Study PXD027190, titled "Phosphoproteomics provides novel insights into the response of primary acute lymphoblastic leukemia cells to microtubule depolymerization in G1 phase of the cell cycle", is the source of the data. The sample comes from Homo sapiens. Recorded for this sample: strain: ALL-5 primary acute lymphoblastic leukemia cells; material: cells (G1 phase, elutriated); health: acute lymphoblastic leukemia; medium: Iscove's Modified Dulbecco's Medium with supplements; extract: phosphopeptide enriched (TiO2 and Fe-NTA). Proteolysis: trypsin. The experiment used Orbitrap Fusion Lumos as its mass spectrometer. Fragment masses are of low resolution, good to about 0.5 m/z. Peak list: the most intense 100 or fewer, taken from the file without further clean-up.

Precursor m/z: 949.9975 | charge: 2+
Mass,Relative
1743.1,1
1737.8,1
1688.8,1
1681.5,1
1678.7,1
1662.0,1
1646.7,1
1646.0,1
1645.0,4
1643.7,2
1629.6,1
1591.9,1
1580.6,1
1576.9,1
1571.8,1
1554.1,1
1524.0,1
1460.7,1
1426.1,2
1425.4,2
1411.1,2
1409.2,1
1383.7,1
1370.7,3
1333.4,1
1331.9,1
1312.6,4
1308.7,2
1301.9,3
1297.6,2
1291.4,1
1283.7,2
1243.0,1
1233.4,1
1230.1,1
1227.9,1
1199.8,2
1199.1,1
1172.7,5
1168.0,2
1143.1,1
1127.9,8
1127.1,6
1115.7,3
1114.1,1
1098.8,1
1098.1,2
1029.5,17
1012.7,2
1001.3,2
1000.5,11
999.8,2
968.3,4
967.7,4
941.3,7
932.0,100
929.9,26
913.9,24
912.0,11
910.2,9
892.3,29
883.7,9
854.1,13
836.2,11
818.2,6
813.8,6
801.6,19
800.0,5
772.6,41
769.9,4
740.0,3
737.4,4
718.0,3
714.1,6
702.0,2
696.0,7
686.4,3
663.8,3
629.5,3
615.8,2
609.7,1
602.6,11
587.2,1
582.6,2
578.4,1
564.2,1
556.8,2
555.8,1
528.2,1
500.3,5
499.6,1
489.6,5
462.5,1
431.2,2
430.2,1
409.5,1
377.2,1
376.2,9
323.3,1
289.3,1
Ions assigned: 376.2 is y1, 489.6 is y2, 602.6 is y3, 772.6 is y5, 1000.5 is y7, 1115.7 is y8, 1172.7 is y9, 1301.9 is y10, 431.2 is b2, 1012.7 is b7, 1297.6 is b10, 1283.7 is y10-H2O, 1370.7 is y11-H3PO4, 500.3 is b3-H3PO4, 629.5 is b4-H3PO4, 686.4 is b5-H3PO4, 801.6 is b6-H3PO4, 1029.5 is b8-H3PO4, 1199.8 is b10-H3PO4, 1312.6 is b11-H3PO4, 377.2 is y1 isotope
Best hit: (tmt)-SNS(ph)EGDLDGLILK(tmt) (prob. 85%); or (tmt)-S(ph)NSEGDLDGLILK(tmt) (prob. 10%)
Chemical formula: C73[13C]8H138N17[15N]2O30P | Precursor mass error: +0.0 ppm | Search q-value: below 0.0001 | Precursor neutral mass: 1897.980 Da